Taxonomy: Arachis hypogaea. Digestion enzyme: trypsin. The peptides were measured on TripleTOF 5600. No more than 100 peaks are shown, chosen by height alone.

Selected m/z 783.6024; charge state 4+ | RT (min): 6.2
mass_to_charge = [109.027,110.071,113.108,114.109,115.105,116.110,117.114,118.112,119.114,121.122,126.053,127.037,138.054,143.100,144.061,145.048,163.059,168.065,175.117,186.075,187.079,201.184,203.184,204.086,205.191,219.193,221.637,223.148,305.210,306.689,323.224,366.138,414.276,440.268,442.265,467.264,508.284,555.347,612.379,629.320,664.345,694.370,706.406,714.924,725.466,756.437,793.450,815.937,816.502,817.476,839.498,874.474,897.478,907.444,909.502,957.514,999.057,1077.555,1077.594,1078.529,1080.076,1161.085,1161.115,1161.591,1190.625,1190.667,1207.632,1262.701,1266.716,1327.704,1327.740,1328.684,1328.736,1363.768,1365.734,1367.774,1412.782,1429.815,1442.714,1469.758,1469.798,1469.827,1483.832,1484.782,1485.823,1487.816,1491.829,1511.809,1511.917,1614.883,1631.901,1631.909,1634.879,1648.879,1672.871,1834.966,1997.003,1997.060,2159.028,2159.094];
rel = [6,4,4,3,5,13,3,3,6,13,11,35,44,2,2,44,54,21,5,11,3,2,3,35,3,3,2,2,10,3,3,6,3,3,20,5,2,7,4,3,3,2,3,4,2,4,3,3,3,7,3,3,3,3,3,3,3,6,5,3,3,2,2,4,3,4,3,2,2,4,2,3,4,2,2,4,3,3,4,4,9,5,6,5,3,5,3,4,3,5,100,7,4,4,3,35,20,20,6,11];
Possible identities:
#1 [+304.2054]-HIGINVN[+1702.5813]TTR, probability 0.90
PTMs: an iTRAQ 8-plex tag on the N-terminus and an N-glycan of composition HexNAc2Hex8 on N7
Calculated mass: 3130.3965 Da
Share of listed intensity explained: 52%
Bonds covered: 6 of 9
From protein: Agglutinin (Ahy_B09g099017, A0A444XSM6)
Organism: Arachis hypogaea
Residues whose order the peaks leave open: V6-T9
Peak labels: 175.117 y1+ +R, 874.474 y8+, 442.265 b1+ +[+304.2054]-H, 221.637 b1++, 555.347 b2+ +I, 612.379 b3+ +G, 306.689 b3++, 725.466 b4+ +I, 839.498 b5+ +N, 414.276 a1+, 138.054 ox HexNAc fragment, 168.065 ox HexNAc-2H2O, 186.075 ox HexNAc-H2O, 204.086 ox HexNAc, 366.138 ox HexHexNAc, 714.924 Y0++, 1161.085 Y5++, 1631.901 Y1+, 1834.966 Y2+, 1997.060 Y3+, 2159.094 Y4+, 110.071 imm. H, 305.210 whole tag, 113.108 tag reporter, 114.109 tag reporter, 115.105 tag reporter, 116.110 tag reporter, 117.114 tag reporter, 118.112 tag reporter, 119.114 tag reporter, 121.122 tag reporter, 187.079 ox HexNAc-H2O 13C, 1161.591 Y5++ 13C